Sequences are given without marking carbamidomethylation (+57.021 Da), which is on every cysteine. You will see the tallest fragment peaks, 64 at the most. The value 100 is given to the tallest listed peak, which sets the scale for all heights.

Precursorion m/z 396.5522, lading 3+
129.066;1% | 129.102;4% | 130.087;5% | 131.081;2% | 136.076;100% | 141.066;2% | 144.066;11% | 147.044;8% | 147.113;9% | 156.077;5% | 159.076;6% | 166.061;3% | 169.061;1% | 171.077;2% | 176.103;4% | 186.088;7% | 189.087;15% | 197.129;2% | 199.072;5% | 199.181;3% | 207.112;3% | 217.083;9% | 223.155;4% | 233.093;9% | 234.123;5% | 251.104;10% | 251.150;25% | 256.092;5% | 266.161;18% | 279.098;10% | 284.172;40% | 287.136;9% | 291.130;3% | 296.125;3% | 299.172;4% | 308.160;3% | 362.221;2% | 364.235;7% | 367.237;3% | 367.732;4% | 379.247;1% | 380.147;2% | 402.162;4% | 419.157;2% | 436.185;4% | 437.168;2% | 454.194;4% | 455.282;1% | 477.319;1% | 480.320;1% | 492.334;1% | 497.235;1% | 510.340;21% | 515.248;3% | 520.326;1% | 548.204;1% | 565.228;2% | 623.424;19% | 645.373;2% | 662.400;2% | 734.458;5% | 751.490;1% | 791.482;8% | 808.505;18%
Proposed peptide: YDTGQLILHK
Confidence: very strong
Theoretical neutral mass: 1186.6346 Da; Intensity explained: 80%; Backbone bonds with an ion: 7 of 9; Neutral mass: 1186.635 Da; Order not shown by the fragments: Y1-D2
Explained peaks: y1-H2O (129.10); y1-NH3 (130.09); int. TG-CO (131.08); imm. Y (136.08); int. TG-H2O (141.07); y1 (147.11); int. TG (159.08); int. GQ (186.09); int. DT-CO (189.09); int. DT-H2O (199.07); int. DT (217.08); int. LH-CO (223.16); a2 (251.10); int. LH (251.15); y2-H2O (266.16); b2 (279.10); y2 (284.17); int. TGQ (287.14); int. GQL (299.17); int. ILH (364.24); y6-NH3++ (367.73); y3-H2O (379.25); b3 (380.15); int. DTGQ (402.16); b4-H2O (419.16); b4 (437.17); y8++ (455.28); int. LILH (477.32); y4-H2O (492.33); y4 (510.34); b5-NH3 (548.20); b5 (565.23); y5 (623.42); y6-NH3 (734.46); y6 (751.49); y7-NH3 (791.48); y7 (808.51)

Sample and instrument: Species listed for the study: Spodoptera frugiperda and Trichoplusia ni. Sample conditions: strain: High Five; material: cells; extract: tryptic peptides, high pH reversed-phase prefractionated; method: MaxQuant Andromeda peak list, HCD FTMS. Enzymatic digestion was performed using trypsin. Processing: isotope clusters collapsed and converted to charge 1; other peaks left as measured.